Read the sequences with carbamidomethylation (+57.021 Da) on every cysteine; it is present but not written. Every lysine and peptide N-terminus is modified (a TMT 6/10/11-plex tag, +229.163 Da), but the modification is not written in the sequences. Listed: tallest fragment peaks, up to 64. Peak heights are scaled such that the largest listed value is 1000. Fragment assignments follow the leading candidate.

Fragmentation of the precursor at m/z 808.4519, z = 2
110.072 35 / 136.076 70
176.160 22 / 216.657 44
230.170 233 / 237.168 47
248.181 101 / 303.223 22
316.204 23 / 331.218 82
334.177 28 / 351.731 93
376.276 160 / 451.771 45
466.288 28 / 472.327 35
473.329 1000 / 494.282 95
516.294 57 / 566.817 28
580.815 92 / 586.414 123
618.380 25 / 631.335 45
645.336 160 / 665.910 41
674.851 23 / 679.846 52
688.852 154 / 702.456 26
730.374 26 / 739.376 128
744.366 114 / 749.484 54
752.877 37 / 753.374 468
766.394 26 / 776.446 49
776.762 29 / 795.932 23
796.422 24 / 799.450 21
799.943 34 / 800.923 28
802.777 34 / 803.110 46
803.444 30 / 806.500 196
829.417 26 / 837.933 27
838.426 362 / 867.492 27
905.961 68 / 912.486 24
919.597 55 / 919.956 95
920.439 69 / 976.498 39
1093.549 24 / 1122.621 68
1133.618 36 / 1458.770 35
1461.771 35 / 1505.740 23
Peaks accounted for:
136.076	immonium Y
230.170	cleaved tag
303.223	a1
331.218	b1
376.276	y1
466.288	a2
494.282	b2
618.380	y3
799.450	precursor-H2O^2+
799.943	precursor-NH3^2+
867.492	b5
912.486	y5
1122.621	y7
Peptide matches:
1. TYPLYMNQK (fairly confident, 90%)
PTMs: only the fixed ones | Calculated mass: 1614.8845 Da | Precursor mass error: +2.9 ppm | Explained intensity: 17% | Protein match: N-myc (and STAT) interactor (Nmi, A0ABK0L347) | Residues: 219-227 | Taxon: Rattus norvegicus | Residues the ladder does not order: P3-L4, N7-Q8

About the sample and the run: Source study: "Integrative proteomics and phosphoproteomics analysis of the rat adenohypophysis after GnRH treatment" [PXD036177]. The sample was obtained from Rattus norvegicus. Sample conditions: material: adenohypophysis; multiplexed conditions: negative control and GnRH (gonadorelin) treated. Proteolysis: trypsin. Spectra were recorded on Q Exactive HF using HCD fragmentation.